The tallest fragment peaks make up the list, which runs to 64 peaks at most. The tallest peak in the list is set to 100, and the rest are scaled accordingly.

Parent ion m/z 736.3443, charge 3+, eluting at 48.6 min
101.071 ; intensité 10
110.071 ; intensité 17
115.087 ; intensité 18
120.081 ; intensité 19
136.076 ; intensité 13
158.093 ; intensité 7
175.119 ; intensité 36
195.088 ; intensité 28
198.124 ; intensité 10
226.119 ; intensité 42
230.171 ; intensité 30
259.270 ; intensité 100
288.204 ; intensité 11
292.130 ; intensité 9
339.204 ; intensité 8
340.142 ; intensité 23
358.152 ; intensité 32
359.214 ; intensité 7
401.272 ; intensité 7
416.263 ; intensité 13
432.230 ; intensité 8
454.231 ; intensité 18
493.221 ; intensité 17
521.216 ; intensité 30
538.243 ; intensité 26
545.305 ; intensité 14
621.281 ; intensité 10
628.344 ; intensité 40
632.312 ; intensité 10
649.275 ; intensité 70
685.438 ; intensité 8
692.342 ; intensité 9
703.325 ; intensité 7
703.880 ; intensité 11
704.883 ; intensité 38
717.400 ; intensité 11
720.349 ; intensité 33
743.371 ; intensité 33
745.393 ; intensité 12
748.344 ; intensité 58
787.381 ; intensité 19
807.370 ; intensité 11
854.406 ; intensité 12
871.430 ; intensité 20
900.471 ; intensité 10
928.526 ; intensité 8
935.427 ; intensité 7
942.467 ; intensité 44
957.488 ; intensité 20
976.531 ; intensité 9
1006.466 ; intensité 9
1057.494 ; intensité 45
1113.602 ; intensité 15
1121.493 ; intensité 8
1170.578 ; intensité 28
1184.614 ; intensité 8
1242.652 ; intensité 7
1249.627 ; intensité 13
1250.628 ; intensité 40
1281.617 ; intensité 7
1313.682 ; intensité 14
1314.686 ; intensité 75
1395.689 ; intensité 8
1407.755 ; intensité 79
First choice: HGYYQVPQLDAQDM[Oxidation]EQLR
How sure: secure, 99%
Modified residues: oxidation on M14
Molecular formula: C95H143N27O32S
Explained intensity: 50%
Bonds covered: 14 of 17
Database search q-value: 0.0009
Residues whose order the peaks leave open: H1-G2, P7-L9
Ion assignments: 175.119 [y1 +R], 288.204 [y2 +L], 416.263 [y3 +Q], 545.305 [y4 +E], 692.342 [y5 +M[Oxidation]], 807.370 [y6 +D], 935.427 [y7 +Q], 1006.466 [y8 +A], 1121.493 [y9 +D], 195.088 [b2 +HG], 358.152 [b3 +Y], 521.216 [b4 +Y], 649.275 [b5 +Q], 748.344 [b6 +V], 158.093 [y1-NH3], 628.344 [y5-CH4SO], 743.371 [y6-CH4SO], 871.430 [y7-CH4SO], 942.467 [y8-CH4SO], 1057.494 [y9-CH4SO], 1170.578 [y10-CH4SO], 1395.689 [y12-CH4SO], 340.142 [b3-H2O], 493.221 [a4], 621.281 [a5], 720.349 [a6], 339.204 [int(PQL)], 454.231 [int(PQLD)], 101.071 [imm(Q)], 110.071 [imm(H)], 136.076 [imm(Y)]

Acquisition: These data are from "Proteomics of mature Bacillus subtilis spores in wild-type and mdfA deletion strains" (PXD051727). This one is from Bacillus subtilis PY79. Recorded for this sample: strain: PY79; material: mature spores; extract: high pH reversed-phase peptide fraction; fraction: 2. Cleavage enzyme: trypsin. These spectra were measured on Orbitrap Fusion.